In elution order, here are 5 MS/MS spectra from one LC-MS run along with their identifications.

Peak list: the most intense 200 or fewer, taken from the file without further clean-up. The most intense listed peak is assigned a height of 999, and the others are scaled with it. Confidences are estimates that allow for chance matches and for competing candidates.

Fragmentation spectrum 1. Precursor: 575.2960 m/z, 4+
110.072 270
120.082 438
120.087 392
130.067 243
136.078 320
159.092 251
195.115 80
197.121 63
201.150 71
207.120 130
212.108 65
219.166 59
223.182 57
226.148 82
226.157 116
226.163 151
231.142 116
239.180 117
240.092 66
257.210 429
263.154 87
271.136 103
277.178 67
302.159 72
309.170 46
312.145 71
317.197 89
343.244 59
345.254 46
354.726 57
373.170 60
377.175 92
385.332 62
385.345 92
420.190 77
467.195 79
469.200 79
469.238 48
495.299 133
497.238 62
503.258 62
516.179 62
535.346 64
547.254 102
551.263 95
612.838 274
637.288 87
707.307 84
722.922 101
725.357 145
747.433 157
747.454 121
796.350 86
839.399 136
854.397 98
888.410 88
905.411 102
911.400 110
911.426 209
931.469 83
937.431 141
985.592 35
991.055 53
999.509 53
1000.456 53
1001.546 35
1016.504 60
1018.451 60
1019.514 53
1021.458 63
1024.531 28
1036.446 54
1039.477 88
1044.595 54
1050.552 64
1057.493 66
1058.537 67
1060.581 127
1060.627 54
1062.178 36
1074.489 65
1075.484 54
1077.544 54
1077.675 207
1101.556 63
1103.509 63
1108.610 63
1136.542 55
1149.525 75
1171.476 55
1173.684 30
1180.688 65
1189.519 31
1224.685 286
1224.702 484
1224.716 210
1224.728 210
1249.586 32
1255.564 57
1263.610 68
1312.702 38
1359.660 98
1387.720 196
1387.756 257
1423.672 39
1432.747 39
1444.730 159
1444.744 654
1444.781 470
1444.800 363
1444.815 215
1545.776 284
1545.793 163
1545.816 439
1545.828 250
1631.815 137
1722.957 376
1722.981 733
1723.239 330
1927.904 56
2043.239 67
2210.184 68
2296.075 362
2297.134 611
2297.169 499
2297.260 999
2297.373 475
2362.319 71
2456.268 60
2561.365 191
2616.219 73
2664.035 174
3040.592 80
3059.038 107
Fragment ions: 1444.781 y12, 1545.816 y13, 120.082 imm. F, 136.078 imm. Y, 1224.685 y10, 612.838 y10 2+, 110.072 imm. H, 1387.756 y11, 159.092 imm. W, 911.426 b8, 1060.581 y9-NH3, 747.454 y6, 854.397 b7, 377.175 b6 2+, 931.469 y15-NH3 2+, 1074.489 b9, 1050.552 b18-NH3 2+, 1075.484 b9 iso1
Match: GPHQFWTGYFSSRPALKRY (confidence 90%)
Modifications: none; Precursor mass error: +2.4 ppm; Protein: Lysosomal alpha-mannosidase (MAN2B1, O00754); Location: 383-401; Organism: Homo sapiens; Stretches of unproven order: G1-W6, F10-R13, P14-Y19

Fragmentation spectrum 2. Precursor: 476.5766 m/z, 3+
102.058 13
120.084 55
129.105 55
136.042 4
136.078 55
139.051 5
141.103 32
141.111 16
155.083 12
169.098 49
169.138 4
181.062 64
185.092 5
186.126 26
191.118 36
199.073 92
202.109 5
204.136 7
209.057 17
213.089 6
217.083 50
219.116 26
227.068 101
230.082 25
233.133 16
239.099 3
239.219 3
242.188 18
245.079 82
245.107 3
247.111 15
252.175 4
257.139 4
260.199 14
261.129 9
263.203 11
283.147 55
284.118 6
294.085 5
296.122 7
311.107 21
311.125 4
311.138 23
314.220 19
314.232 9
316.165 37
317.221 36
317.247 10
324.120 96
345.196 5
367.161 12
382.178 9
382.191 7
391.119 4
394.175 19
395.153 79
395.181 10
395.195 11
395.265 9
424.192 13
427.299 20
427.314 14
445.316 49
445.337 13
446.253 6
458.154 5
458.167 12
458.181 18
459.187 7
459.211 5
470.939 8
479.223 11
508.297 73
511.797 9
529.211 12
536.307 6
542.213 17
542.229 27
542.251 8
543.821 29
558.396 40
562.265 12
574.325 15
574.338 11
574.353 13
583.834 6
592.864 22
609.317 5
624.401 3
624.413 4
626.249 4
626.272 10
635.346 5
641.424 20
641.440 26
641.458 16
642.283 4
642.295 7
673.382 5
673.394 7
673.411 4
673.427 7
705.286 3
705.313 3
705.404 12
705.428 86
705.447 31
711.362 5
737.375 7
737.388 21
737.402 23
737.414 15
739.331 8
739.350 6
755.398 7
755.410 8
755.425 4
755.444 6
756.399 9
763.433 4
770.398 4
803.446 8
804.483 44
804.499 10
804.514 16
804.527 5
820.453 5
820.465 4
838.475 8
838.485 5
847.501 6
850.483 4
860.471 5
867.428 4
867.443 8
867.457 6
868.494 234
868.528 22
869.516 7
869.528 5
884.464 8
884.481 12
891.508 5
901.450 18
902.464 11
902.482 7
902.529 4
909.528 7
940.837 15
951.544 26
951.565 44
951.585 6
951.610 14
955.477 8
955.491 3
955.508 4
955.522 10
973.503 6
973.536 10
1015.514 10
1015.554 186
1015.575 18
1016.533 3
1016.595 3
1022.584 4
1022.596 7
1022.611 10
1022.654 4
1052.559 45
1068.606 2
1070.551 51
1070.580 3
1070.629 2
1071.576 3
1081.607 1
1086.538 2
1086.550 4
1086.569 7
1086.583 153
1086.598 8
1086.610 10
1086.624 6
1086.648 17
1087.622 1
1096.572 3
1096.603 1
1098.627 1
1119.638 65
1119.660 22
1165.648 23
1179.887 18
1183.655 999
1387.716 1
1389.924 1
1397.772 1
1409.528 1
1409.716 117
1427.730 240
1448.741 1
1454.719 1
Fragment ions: 1183.655 y10, 1427.730 p, 868.494 y7, 1015.554 y8, 227.068 b2-H2O, 324.120 b3-H2O, 705.428 y6, 245.079 b2, 395.153 b4-H2O, 508.297 y8 2+, 136.078 imm. Y, 283.147 internal FY-CO, 120.084 imm. F, 217.083 a2, 445.316 y4, 169.098 internal PA, 951.565 y8-CH4SO, 558.396 y5, 316.165 internal PAF, 317.221 y3, 141.103 internal PA-CO, 542.229 b5-H2O, 641.440 y6-CH4SO, 186.126 internal KG, 311.138 internal FY, 1119.660 y10-CH4SO, 311.107 internal YM(ox), 314.220 internal KGK, 242.188 y2-H2O, 233.133 internal M(ox)L-CO, 260.199 y2, 424.192 internal YM(ox)L, 529.211 internal AFYM(ox), 804.499 y7-CH4SO, 1086.610 y9, 1022.611 y9-CH4SO, 261.129 internal M(ox)L, 382.178 internal AFY, 739.350 internal PAFYM(ox)L, 213.089 internal DP, 185.092 internal DP-CO, 705.286 b6-H2O, 1087.622 y9 iso1
Match: EDPAFYM(ox)LKGKL (confidence 99%)
Modifications: oxidation on M7; Precursor mass error: -6.1 ppm; Protein: Interleukin-21 receptor (IL21R, Q9HBE5); Location: 143-154; Organism: Homo sapiens; Stretches of unproven order: E1-D2, K11-L12

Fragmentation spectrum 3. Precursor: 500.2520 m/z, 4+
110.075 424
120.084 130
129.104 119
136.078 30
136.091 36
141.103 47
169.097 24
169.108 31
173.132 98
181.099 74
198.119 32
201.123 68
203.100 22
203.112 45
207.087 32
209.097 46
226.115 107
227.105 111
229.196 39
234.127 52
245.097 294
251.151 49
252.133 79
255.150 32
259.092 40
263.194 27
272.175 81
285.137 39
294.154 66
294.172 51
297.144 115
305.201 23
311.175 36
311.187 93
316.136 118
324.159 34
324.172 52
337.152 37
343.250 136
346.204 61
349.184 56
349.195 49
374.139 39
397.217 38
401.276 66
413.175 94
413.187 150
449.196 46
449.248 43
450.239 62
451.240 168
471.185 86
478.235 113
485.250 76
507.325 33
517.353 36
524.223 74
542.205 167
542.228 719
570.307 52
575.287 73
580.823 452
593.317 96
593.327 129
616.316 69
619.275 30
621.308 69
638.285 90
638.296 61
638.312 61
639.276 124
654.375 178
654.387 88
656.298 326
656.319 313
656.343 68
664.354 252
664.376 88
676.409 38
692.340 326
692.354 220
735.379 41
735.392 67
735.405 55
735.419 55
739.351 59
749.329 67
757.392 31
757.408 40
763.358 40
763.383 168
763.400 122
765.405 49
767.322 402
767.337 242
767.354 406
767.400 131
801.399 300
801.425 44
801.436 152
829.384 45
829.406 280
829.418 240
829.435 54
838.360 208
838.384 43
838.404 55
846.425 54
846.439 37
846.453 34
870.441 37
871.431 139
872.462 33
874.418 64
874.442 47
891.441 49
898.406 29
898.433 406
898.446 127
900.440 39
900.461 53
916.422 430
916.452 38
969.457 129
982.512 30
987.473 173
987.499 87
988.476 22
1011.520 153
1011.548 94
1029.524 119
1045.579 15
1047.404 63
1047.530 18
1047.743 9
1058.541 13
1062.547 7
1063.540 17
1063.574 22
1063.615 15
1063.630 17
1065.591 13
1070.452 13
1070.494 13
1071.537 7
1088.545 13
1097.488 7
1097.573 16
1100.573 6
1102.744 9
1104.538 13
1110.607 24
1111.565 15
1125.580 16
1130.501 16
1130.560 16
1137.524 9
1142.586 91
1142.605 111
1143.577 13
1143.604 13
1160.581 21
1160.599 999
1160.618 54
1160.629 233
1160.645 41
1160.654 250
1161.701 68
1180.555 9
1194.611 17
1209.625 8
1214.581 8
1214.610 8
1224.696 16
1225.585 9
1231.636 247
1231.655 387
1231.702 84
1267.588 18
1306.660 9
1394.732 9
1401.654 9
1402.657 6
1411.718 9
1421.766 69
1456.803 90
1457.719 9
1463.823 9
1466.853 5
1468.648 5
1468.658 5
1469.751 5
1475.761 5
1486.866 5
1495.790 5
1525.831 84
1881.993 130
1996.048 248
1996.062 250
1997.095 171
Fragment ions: 542.228 b5, 580.823 y10 2+, 1231.655 y11, 656.319 b12 2+, 767.337 b7, 838.360 b8, 413.187 b4, 871.431 b9-CH4SO, 639.276 b6, 316.136 b3, 1142.605 y10-H2O, 252.133 b3-CH4SO, 524.223 b5-H2O, 749.329 b7-H2O, 349.184 b4-CH4SO, 1160.618 y10, 141.103 a2, 136.078 imm. Y, 169.097 b2, 1063.574 y9, 1130.560 b11-H2O, 1143.604 y10-H2O iso1, 1214.610 y11-NH3
Match: APM(ox)PEPQAPGRYFAHSIL (confidence 90%)
Modifications: oxidation on M3; Precursor mass error: -2.0 ppm; Stretches of unproven order: A1-P2, G10-Y12, F13-L18

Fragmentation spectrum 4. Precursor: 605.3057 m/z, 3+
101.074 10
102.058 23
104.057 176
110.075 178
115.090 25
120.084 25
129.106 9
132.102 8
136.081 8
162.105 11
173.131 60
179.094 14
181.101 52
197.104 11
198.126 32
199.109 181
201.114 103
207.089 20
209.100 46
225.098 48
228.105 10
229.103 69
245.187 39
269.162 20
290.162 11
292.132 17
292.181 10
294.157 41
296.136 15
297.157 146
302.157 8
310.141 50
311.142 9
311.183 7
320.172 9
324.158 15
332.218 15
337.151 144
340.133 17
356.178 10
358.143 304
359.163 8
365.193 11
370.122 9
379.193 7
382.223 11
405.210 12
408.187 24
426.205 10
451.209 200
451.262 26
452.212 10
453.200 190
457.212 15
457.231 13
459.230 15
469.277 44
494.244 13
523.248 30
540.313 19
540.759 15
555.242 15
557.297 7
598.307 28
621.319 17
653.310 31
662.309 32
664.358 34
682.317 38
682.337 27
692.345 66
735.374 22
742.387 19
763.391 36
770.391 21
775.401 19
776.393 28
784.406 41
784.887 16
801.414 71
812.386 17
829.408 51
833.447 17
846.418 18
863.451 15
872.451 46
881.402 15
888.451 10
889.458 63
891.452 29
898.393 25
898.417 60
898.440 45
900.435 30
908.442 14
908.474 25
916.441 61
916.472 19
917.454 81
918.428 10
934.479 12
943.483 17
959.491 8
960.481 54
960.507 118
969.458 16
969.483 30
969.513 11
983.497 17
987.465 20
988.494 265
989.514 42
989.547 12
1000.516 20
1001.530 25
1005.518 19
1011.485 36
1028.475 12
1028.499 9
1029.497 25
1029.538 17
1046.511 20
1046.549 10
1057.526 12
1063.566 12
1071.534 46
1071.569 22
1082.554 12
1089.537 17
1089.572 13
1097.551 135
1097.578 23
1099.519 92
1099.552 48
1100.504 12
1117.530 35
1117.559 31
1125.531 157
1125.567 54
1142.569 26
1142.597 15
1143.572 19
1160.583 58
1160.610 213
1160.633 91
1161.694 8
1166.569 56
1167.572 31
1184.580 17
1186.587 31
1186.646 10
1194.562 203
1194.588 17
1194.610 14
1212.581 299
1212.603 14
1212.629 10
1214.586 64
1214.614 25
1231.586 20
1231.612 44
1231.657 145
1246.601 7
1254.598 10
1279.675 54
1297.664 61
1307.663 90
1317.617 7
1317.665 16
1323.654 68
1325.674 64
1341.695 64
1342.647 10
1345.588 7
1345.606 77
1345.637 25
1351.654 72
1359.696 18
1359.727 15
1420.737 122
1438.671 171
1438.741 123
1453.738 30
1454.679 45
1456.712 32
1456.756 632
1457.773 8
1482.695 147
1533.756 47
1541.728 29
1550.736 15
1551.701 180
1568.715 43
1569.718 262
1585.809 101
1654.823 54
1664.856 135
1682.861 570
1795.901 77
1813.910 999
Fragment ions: 1813.910 p, 1456.756 y13, 1682.861 y15, 358.143 b3, 1569.718 b14, 1160.610 y10, 1551.701 b14-H2O, 1482.695 b13, 297.157 internal PQA, 1231.657 y11, 1664.856 y15-H2O, 1585.809 y14, 229.103 b2, 1341.695 y12-H2O, 469.277 y4, 989.514 y8-NH3, 784.406 y14-H2O 2+, 245.187 y2, 523.248 internal PEPQA, 1541.728 a14, 451.262 y4-H2O, 1345.637 b12, 540.313 y5, 340.133 b3-H2O, 784.887 y14-NH3 2+, 332.218 y3, 296.136 internal AHS, 324.158 internal PEP, 1359.727 y12, 1063.566 y9, 452.212 internal PEPQ, 1046.549 y9-NH3, 132.102 y1, 311.183 internal PGR
Match: MPEPQAPGRYFAHSIL (confidence 99%)
Modifications: none; Precursor mass error: -1.6 ppm; Stretches of unproven order: G8-F11

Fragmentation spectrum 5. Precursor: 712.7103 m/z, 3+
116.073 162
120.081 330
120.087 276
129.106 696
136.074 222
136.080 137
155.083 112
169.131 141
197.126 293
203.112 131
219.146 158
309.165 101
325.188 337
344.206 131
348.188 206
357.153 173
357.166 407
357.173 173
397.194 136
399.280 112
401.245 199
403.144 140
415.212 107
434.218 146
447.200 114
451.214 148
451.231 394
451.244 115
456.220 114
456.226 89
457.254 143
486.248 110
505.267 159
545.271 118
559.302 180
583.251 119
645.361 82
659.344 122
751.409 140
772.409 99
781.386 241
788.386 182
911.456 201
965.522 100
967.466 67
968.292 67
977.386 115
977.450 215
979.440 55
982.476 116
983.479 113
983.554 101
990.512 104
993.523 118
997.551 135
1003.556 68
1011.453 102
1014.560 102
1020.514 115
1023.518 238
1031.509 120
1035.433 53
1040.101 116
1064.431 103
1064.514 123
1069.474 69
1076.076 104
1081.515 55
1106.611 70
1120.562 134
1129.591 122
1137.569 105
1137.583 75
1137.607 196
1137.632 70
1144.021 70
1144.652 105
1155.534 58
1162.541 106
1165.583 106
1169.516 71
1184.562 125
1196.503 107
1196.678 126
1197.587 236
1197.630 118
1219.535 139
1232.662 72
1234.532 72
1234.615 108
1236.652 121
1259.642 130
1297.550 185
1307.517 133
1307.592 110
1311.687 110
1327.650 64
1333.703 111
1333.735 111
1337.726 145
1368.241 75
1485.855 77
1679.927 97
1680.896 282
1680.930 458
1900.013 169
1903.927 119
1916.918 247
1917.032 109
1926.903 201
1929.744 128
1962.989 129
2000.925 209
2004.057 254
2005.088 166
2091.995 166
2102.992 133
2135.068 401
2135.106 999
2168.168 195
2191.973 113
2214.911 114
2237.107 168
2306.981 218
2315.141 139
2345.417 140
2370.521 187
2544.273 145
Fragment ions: 120.081 imm. F, 1680.896 y15, 781.386 y7, 136.074 imm. Y, 348.188 y3, 1137.607 y10, 357.153 b3, 1900.013 b17-NH3, 2005.088 y18, 1337.726 y12, 1120.562 y10-NH3, 1236.652 y11, 456.220 b4, 1917.032 b17
Match: MPQVPVFTVEVKNYGVKNS (confidence 90%)
Modifications: none; Precursor mass error: +0.3 ppm; Protein: Interferon gamma receptor 1 (IFNGR1, P15260); Location: 53-71; Organism: Homo sapiens; Stretches of unproven order: P2-Q3, P5-F7, E10-K12, N13-V16, N18-S19

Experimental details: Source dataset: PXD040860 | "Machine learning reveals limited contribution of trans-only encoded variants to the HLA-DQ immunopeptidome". Biological source: Homo sapiens. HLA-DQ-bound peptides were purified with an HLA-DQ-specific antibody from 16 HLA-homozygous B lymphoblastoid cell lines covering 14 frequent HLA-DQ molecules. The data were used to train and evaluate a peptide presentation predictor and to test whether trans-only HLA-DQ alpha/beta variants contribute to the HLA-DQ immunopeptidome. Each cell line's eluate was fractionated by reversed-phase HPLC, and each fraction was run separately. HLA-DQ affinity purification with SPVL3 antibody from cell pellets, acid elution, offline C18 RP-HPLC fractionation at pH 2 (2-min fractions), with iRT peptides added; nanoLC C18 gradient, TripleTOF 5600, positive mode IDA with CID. The sample: run type: fraction series; strain: IHW09072; material: HLA-homozygous B lymphoblastoid cells; medium: RPMI with 15% fetal bovine serum and sodium pyruvate; extract: HLA-DQ-bound peptides (SPVL3 antibody affinity eluate); fraction: RP-HPLC fraction 23. The peptides were measured without protease digestion. The instrument used was TripleTOF 5600.